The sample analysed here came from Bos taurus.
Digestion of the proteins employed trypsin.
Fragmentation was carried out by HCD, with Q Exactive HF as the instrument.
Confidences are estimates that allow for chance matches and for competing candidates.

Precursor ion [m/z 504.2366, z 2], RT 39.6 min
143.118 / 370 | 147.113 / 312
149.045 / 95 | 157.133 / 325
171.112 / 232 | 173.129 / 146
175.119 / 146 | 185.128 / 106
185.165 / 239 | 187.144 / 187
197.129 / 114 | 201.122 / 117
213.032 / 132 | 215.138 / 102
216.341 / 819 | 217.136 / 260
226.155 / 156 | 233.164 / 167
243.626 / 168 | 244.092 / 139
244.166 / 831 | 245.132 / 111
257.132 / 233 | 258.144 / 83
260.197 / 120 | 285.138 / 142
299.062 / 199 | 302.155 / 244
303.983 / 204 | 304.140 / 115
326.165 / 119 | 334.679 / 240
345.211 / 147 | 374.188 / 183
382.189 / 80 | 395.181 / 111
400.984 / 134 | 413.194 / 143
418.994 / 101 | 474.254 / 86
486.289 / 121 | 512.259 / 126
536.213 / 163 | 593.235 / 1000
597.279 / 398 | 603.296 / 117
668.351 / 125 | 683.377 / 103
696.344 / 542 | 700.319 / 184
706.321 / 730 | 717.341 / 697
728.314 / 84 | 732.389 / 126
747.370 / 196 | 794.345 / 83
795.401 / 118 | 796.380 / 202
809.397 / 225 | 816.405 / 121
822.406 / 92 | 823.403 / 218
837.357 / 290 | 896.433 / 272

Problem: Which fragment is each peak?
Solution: [(143.118, "a2"), (147.113, "y1"), (171.112, "b2"), (302.155, "b3"), (536.213, "y5"), (593.235, "y6"), (706.321, "y7"), (728.314, "b8-H2O"), (837.357, "y8")]

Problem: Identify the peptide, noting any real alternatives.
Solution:
* GLMLGGC(+57.02)GDK, 99%
Probable second peptide in the scan: SPHFQVVNEETPK (3+), giving y2 244.166, y3 345.211, y4 474.254, b5 597.279, y5 603.296, b6 696.344, y6 717.341, y7 816.405